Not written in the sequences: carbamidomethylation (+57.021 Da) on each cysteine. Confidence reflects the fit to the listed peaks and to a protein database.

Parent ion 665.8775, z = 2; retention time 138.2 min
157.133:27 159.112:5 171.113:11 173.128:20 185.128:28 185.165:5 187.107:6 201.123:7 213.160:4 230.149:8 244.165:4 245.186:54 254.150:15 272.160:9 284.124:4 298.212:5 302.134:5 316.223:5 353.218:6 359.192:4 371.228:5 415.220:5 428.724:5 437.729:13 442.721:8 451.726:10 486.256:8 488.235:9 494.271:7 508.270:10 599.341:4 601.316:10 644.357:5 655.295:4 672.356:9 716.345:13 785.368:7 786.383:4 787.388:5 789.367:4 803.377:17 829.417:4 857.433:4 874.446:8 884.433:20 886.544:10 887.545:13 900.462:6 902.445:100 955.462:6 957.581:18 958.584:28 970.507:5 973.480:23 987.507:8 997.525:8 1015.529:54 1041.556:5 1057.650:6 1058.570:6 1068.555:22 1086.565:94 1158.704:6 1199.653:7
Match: TKEEIDSVLALL (99%)
Mods: none
Calculated mass: 1329.7391 Da
Intensity explained: 67%
Backbone bonds with an ion: 10 of 11
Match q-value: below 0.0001
Protein: Probable glycine dehydrogenase (decarboxylating) subunit 1 (gcvPA, O67193)
Taxon: Aquifex aeolicus
Neutral mass: 1329.740 Da
Fragment assignments:
157.133 27 LA-CO internal
159.112 5 SV-CO internal
171.113 11 unknown
173.128 20 unknown
185.128 28 LA internal
185.165 5 VL-CO internal
187.107 6 SV internal
201.123 7 unknown
213.160 4 VL internal
230.149 8 b2+
244.165 4 unknown
245.186 54 y2+
254.150 15 unknown
272.160 9 unknown
284.124 4 DSV-H2O internal
298.212 5 y3-H2O+
302.134 5 DSV internal
316.223 5 y3+
353.218 6 unknown
359.192 4 b3+
371.228 5 SVLA internal
415.220 5 IDSV internal
428.724 5 unknown
437.729 13 unknown
442.721 8 b8-H2O++
451.726 10 b8++
486.256 8 unknown
488.235 9 b4+
494.271 7 unknown
508.270 10 b9++
599.341 4 unknown
601.316 10 b5+
644.357 5 unknown
655.295 4 unknown
672.356 9 unknown
716.345 13 b6+
785.368 7 b7-H2O+
786.383 4 unknown
787.388 5 unknown
789.367 4 unknown
803.377 17 b7+
829.417 4 unknown
857.433 4 unknown
874.446 8 a8+
884.433 20 b8-H2O+
886.544 10 unknown
887.545 13 unknown
900.462 6 unknown
902.445 100 b8+
955.462 6 unknown
957.581 18 unknown
958.584 28 unknown
970.507 5 unknown
973.480 23 unknown
987.507 8 unknown
997.525 8 b9-H2O+
1015.529 54 b9+
1041.556 5 unknown
1057.650 6 unknown
1058.570 6 a10+
1068.555 22 b10-H2O+
1086.565 94 b10+
1158.704 6 unknown
1199.653 7 b11+

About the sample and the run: This sample is of Aquifex aeolicus origin. Recorded for this sample: strain: VF5; material: cells; medium: SME mineral medium with H2/CO2 and thiosulfate; time: late exponential phase; extract: soluble fraction. Peptides were generated by digestion with trypsin. The instrument was Q Exactive, and the fragmentation method was HCD.